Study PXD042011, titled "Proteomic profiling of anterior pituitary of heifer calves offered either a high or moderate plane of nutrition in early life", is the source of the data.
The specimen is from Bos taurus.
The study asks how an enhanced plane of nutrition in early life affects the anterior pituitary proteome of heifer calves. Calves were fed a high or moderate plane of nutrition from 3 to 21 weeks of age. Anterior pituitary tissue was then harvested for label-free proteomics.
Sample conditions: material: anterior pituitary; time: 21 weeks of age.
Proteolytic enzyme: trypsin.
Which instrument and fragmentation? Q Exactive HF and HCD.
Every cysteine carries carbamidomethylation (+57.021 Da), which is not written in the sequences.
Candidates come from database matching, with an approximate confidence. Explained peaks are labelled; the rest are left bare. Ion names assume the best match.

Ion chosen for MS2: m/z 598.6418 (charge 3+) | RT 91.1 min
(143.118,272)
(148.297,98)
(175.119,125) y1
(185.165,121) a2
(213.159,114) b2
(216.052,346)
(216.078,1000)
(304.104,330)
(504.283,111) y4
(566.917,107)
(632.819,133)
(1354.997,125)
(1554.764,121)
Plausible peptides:
* VLVLEMFSGGDAASLER - tentative, 60%